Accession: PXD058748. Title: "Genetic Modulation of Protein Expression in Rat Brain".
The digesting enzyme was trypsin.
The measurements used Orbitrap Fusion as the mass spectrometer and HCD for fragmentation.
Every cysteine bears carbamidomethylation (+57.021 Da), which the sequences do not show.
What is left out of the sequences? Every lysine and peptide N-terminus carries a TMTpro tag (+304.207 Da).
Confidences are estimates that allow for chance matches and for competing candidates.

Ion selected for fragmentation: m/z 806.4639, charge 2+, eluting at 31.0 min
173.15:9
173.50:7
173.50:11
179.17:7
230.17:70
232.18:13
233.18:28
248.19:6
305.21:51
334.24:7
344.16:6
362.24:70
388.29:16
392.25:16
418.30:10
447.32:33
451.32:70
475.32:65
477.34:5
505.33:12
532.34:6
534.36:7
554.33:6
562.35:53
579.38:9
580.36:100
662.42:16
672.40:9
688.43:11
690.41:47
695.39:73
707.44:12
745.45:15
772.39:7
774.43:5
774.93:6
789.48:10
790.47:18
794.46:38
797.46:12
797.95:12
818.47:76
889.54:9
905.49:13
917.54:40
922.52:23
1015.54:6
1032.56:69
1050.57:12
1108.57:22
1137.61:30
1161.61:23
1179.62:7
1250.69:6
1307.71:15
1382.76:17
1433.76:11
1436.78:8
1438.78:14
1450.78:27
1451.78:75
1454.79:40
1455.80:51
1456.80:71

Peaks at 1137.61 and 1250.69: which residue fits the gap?
Subtraction gives 113.08, which matches the residue mass of leucine or isoleucine (L/I) (113.08).

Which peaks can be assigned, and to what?
  451.32 y1 +K
  580.36 y2 +E
  695.39 y3 +D
  794.46 y4 +V
  922.52 y5 +Q
  1050.57 y6 +Q
  1137.61 y7 +S
  1250.69 y8 +L
  362.24 b1 +G
  475.32 b2 +L
  562.35 b3 +S
  690.41 b4 +Q
  818.47 b5 +Q
  917.54 b6 +V
  1032.56 b7 +D
  1161.61 b8 +E
  905.49 y5-NH3
  672.40 b4-H2O
  1015.54 b7-NH3
  334.24 a1
  447.32 a2
  534.36 a3
  662.42 a4
  790.47 a5
  889.54 a6
  797.46 precursor-H2O++
  797.95 precursor-NH3++
  344.16 internal SQQ
  305.21 intact tag

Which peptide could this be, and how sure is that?
GLSQQVDEK
Conf.: secure, 99%

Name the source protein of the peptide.
Dystonin (Dst, A0A8I5ZQD4), residues 5247 to 5255; the same sequence is also encoded elsewhere (other genes: 1).

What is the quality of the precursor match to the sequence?
From the calculated m/z, 806.4635, an error of +0.5 ppm follows.